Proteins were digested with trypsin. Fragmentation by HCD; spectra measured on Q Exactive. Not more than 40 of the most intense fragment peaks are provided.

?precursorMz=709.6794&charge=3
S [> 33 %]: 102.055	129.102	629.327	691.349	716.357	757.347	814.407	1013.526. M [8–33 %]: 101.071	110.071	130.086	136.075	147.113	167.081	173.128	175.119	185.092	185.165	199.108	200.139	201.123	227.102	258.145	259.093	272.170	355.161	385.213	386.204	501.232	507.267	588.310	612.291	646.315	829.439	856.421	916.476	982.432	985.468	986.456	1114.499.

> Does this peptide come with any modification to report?
No, none.

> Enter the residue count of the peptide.
It has 19 residues.

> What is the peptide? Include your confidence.
KAGEDQQVEEPSLSPEQQK
Certainty: 0.99

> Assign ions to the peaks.
- y1, 147.113
- y5, 629.327
- y6, 716.357
- y7, 829.439
- y8, 916.476
- y9, 1013.526
- y9^2, 507.267
- b2, 200.139
- b4, 386.204
- b5, 501.232
- b7, 757.347
- b8, 856.421
- b9, 985.468
- b10, 1114.499
- y1-H2O, 129.102
- y1-NH3, 130.086
- y2-NH3, 258.145
- y5-NH3, 612.291
- b4-NH3^2, 185.092
- int. SL-CO, 173.128
- int. EP-CO, 199.108
- int. SL, 201.123
- int. EP, 227.102
- int. EE, 259.093
- int. PEQ, 355.161
- Q immonium, 101.071
- E immonium, 102.055